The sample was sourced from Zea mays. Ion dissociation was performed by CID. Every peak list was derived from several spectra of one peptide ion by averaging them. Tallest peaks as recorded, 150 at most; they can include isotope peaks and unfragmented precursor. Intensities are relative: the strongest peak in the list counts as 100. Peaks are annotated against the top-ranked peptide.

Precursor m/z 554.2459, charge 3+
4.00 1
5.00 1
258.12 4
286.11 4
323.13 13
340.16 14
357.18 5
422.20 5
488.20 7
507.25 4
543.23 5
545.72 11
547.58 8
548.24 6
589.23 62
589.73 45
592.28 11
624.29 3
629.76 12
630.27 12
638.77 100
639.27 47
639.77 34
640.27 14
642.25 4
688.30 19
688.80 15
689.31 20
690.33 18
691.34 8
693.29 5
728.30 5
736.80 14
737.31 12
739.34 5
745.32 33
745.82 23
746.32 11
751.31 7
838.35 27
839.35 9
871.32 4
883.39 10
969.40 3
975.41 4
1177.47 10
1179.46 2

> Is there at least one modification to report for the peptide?
Yes, specifically carbamidomethylation on C13.

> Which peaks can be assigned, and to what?
507.25 [y4], 751.31 [y6], 838.35 [y7], 975.41 [y8], 488.20 [y8++], 545.72 [y9++], 1177.47 [y10], 589.23 [y10++], 638.77 [y11++], 688.30 [y12++], 745.32 [y13++], 286.11 [b3], 629.76 [y11-H2O++], 736.80 [y13-NH3++], 258.12 [a3], 589.73 [y10++ M+1], 630.27 [y11-H2O++ M+1], 639.27 [y11++ M+1], 639.77 [y11++ M+2], 640.27 [y11++ M+3], 688.80 [y12++ M+1], 689.31 [y12++ M+2], 737.31 [y13-NH3++ M+1], 745.82 [y13++ M+1], 746.32 [y13++ M+2], 839.35 [y7 M+1]

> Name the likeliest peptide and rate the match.
GNNVVSDHSDETC(cam)VK
Confidence in the match: 0.99
Could also be: none close

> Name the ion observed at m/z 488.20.
At m/z 488.20: y8++, corresponding to the last 8 residues (HSDETCVK), charge 2+.